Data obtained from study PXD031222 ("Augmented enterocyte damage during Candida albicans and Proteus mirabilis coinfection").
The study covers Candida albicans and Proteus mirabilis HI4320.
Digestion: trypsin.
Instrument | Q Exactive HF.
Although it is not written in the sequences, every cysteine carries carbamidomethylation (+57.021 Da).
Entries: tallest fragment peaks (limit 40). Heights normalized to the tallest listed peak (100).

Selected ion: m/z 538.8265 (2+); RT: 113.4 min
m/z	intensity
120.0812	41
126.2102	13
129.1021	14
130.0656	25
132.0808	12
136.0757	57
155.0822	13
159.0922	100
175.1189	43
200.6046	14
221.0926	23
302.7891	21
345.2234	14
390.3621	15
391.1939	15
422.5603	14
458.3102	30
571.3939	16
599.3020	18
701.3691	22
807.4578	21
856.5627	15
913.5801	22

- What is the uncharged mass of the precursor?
  A neutral mass of 1075.638 Da follows from (m/z − 1.00728) × 2.

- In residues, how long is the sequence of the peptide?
  10 residues long.

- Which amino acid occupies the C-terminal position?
  R = arginine.

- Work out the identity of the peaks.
  y1 +R = 175.1189, y3 +LG = 345.2234, y4 +L = 458.3102, y5 +I = 571.3939, y8 +ATL = 856.5627, y9 +G = 913.5801, b2 +YG = 221.0926, Imm-Y = 136.0757

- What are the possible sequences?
  YGATLILLGR, high

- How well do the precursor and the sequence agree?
  Calculation gives m/z 538.8268, hence an error of -0.5 ppm.

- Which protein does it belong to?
  Short chain dehydrogenase (PMI1337, B4EW28, Proteus mirabilis), residues 36 to 45.

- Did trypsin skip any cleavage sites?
  None present.